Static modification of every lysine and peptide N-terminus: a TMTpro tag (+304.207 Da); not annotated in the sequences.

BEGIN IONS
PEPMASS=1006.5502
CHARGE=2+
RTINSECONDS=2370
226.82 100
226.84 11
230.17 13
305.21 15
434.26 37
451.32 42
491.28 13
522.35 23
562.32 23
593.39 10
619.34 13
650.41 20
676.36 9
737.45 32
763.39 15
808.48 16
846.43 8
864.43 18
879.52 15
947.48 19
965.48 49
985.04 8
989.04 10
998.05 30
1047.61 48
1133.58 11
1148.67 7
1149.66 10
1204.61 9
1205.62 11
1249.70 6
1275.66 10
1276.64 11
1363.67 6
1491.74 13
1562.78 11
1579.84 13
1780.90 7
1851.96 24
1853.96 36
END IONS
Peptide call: EGAGGSTTPAAASGAAK
Match confidence: high
Modifications: only the fixed ones; Calculated monoisotopic mass: 2011.0831 Da; Error: +1.4 ppm; Matched intensity: 61%; Cleavages seen: 15 of 16; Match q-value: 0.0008; Protein: Uncharacterized protein (Bd0149, Q6MRD8); Organism: Bdellovibrio bacteriovorus; Precursor neutral mass: 2011.086 Da; Specificity: one end was not made by the enzyme; Order not shown by the fragments: P9-A10
Assignments: b8 965.48; y9 1047.61; y1 451.32; b1 434.26; y5 737.45; y2 522.35; b3 562.32; y4 650.41; b8-H2O 947.48; b7 864.43; y6 808.48; b6 763.39; y7 879.52; cleaved tag 305.21; b2 491.28; b4 619.34; b10 1133.58; b11 13C 1205.62; b12 1275.66; y3 593.39; b5 676.36; b11 1204.61; b7-H2O 846.43; y10 1148.67; y11 1249.70

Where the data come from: Enzyme: trypsin. Note that the instrument was Orbitrap Fusion Lumos.